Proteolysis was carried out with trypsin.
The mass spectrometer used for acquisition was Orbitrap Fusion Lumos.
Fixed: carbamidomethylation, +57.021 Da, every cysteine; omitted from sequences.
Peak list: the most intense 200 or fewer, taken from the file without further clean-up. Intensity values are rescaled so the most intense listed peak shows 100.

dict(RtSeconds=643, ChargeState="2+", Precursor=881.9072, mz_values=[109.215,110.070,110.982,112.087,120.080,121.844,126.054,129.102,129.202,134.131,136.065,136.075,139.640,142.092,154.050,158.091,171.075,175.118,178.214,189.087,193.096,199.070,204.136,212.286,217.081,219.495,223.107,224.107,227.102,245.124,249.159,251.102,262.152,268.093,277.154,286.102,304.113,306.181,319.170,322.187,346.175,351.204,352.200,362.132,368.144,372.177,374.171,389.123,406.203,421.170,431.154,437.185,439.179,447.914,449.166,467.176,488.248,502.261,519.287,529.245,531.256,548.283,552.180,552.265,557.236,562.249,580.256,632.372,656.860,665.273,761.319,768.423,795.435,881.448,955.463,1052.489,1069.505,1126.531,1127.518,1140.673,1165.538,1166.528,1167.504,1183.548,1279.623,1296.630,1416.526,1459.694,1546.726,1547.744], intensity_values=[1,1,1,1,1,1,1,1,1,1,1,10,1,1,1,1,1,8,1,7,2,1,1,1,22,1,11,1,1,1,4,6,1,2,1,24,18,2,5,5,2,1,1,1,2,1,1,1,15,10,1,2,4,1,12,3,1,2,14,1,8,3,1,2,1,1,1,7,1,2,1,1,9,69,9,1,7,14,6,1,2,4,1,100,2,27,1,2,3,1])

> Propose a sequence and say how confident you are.
SESYIGGNCYILSGSR (99%)

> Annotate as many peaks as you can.
175.118 (y1 +R), 262.152 (y2 +S), 319.170 (y3 +G), 406.203 (y4 +S), 519.287 (y5 +L), 632.372 (y6 +I), 795.435 (y7 +Y), 955.463 (y8 +C), 1069.505 (y9 +N), 1126.531 (y10 +G), 1183.548 (y11 +G), 1296.630 (y12 +I), 1459.694 (y13 +Y), 1546.726 (y14 +S), 217.081 (b2 +SE), 304.113 (b3 +S), 467.176 (b4 +Y), 580.256 (b5 +I), 158.091 (y1-17), 245.124 (y2-17), 502.261 (y5-17), 1052.489 (y9-17), 1165.538 (y11-18), 1166.528 (y11-17), 199.070 (b2-18), 286.102 (b3-18), 449.166 (b4-18), 562.249 (b5-18), 189.087 (a2), 439.179 (a4), 552.265 (a5), 223.107 (internal-SY-28), 249.159 (internal-YI-28), 251.102 (internal-SY), 277.154 (internal-YI), 389.123 (internal-GGNC), 437.185 (internal-CYI), 112.087 (R-17 immonium), 136.075 (Y immonium)

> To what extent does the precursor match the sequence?
Calculated m/z: 881.9069; error: +0.4 ppm.

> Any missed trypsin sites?
It has none.

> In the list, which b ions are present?
b2, b3, b4 and b5.

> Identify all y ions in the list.
y1, y2, y3, y4, y5, y6, y7, y8, y9, y10, y11, y12, y13 and y14.